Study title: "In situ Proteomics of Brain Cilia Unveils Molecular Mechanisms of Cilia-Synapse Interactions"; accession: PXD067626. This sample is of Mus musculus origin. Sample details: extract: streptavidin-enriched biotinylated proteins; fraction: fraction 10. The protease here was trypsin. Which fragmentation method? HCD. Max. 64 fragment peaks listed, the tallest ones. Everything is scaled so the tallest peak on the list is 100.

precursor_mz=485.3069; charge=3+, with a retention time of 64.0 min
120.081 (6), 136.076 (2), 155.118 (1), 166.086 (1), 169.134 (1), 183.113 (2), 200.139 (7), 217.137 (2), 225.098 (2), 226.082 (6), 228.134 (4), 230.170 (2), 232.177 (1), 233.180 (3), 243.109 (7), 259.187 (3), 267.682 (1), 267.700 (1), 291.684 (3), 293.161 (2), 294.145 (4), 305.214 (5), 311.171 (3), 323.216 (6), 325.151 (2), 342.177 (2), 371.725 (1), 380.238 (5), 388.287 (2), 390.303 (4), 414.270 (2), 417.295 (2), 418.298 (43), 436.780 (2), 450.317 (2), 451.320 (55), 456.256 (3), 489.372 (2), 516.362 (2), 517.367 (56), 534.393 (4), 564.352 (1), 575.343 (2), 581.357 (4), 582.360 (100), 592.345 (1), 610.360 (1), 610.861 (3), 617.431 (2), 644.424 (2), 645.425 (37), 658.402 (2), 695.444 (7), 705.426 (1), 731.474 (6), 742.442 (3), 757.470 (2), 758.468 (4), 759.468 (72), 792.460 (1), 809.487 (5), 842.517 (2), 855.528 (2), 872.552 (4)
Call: [TMTpro]-LVQNIMK[TMTpro]
Match confidence: very high
Mass error: +0.4 ppm; Explained intensity: 80%; Backbone bonds with an ion: 6 of 6; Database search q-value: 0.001; Order not shown by the fragments: none
Fragment assignments: 582.360 (y2), 759.468 (b4), 517.367 (b2), 451.320 (y1), 418.298 (b1), 645.425 (b3), 200.139 (internal-VQ-CO), 695.444 (y3), 243.109 (internal-QN), 731.474 (a4), 809.487 (y4), 305.214 (tag ion), 872.552 (b5), 228.134 (internal-VQ), 390.303 (a1), 742.442 (b4-NH3), 291.684 (y2^2), 489.372 (a2), 855.528 (b5-NH3), 342.177 (internal-VQN), 617.431 (a3), 792.460 (y4-NH3), 564.352 (y2-H2O)